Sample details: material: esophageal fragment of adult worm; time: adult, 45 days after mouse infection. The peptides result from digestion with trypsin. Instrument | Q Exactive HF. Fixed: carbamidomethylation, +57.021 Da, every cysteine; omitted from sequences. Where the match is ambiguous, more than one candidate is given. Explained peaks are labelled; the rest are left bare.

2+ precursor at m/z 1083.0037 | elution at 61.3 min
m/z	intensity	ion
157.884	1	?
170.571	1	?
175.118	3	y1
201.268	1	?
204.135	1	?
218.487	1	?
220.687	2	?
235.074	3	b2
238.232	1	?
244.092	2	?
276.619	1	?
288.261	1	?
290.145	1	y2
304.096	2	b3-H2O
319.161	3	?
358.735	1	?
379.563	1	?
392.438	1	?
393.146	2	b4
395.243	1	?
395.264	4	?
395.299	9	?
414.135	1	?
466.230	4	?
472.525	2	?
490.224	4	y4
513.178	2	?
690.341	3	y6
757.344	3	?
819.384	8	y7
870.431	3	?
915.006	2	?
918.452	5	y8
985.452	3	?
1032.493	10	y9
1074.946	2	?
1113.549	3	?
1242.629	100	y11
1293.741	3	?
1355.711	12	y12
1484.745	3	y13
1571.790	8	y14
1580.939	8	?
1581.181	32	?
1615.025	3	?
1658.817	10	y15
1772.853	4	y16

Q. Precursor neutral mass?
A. Neutral mass = 2 × (m/z − 1.00728) = 2163.993 Da.

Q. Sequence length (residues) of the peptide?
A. Length: 20 residues.

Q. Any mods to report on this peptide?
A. Yes, the peptide is modified: oxidation on M2.

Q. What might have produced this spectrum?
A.
  SM(+15.99)SANSSELPINVESLAEDR (0.99)

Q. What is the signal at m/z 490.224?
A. m/z 490.224 represents y4, namely the last 4 residues (AEDR), charge 1+.

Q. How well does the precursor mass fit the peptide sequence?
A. With a calculated m/z of 1083.0050, the error comes to -1.2 ppm.

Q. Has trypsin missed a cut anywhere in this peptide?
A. No, none.